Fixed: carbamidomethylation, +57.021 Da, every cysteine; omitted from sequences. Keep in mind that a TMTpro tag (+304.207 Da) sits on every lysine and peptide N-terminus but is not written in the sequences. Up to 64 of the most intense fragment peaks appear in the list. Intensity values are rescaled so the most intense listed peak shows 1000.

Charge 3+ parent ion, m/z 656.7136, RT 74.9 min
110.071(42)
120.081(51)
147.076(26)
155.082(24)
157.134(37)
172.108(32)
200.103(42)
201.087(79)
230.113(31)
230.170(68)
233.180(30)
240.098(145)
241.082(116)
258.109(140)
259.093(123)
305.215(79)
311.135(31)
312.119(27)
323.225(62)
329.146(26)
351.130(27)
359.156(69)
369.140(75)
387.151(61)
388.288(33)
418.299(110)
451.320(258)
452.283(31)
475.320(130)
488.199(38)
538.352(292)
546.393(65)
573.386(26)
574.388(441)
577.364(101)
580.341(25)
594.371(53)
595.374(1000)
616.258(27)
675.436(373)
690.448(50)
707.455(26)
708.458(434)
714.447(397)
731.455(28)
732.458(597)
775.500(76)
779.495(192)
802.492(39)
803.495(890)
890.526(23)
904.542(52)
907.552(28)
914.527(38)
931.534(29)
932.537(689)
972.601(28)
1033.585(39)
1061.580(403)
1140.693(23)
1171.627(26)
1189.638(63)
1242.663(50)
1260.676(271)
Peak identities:
m/z 451.320: y1+
m/z 538.352: y2+
m/z 595.374: y3+
m/z 708.458: y4+
m/z 779.495: y5+
m/z 907.552: y6+
m/z 418.299: b1+
m/z 475.320: b2+
m/z 574.388: b3+
m/z 675.436: b4+
m/z 732.458: b5+
m/z 803.495: b6+
m/z 932.537: b7+
m/z 1061.580: b8+
m/z 1189.638: b9+
m/z 1260.676: b10+
m/z 577.364: y3-H2O+
m/z 690.448: y4-H2O+
m/z 890.526: y6-NH3+
m/z 714.447: b5-H2O+
m/z 914.527: b7-H2O+
m/z 1171.627: b9-H2O+
m/z 1242.663: b10-H2O+
m/z 546.393: a3+
m/z 775.500: a6+
m/z 904.542: a7+
m/z 1033.585: a8+
m/z 172.108: int QA-CO
m/z 200.103: int QA
m/z 201.087: int AE
m/z 230.113: int TGA
m/z 240.098: int EQ-H2O
m/z 241.082: int EE-H2O
m/z 258.109: int EQ
m/z 259.093: int EE
m/z 311.135: int EQA-H2O
m/z 329.146: int EQA
m/z 359.156: int TGAE
m/z 369.140: int EEQ-H2O
m/z 387.151: int EEQ
m/z 305.215: tag ion
Interpretation: LGVTGAEEQALGSK [0.99]
Monoisotopic mass: 1967.1185 Da
Error: +0.3 ppm
Backbone bonds with an ion: 13 of 13
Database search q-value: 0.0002
Source protein: STE20-like serine/threonine-protein kinase (Slk, O08815)
Protein's organism: Rattus norvegicus
Measured neutral mass: 1967.119 Da

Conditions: Sample source (organism): Rattus norvegicus. Conditions of this sample: material: hippocampus; time: young adult (8 weeks old at start); tmt mix: ethanol gavage and water gavage rats; fraction: 2. The sample was digested using trypsin. Instrument | Q Exactive HF.